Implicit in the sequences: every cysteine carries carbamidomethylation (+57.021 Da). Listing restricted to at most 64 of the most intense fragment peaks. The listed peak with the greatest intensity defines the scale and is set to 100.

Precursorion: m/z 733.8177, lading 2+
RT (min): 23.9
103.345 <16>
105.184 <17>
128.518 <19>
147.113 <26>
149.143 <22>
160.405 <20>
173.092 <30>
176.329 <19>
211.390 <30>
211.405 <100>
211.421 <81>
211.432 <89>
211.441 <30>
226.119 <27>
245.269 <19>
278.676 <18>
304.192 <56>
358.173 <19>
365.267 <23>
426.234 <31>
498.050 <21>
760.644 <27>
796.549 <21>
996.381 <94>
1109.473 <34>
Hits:
#1 ATANLEEM(ox)EDAEK, high
Chemical formula: C58H95N15O27S; Theoretical neutral mass: 1465.6243 Da; Intensity explained: 26%; Bonds covered: 4 of 12; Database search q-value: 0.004; Measured neutral mass: 1465.621 Da
Fragment assignments:
y1	147.113
b2	173.092
b3-H2O	226.119
b4	358.173
y8	996.381
y9	1109.473

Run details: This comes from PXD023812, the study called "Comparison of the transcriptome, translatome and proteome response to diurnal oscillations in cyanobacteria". Biological source: Synechocystis sp. PCC 6803 substr. GT-I. The study asks why oscillating transcription under day-night cycles does not translate into oscillating protein levels in cyanobacteria. Synechocystis sp. PCC 6803 was grown in a turbidostat photobioreactor under an artificial sinusoidal day-night light regime and sampled at five diurnal time points in duplicate. The runs are the shotgun proteomics layer of a transcriptome, translatome and proteome comparison. Conditions of this sample: strain: PCC 6803 substrain GT-I; material: cells; medium: BG-11; setting: turbidostat photobioreactor, artificial day-night light regime, 7% CO2. Cleaved with trypsin. The instrument in this experiment was Q Exactive HF; ions were fragmented by HCD.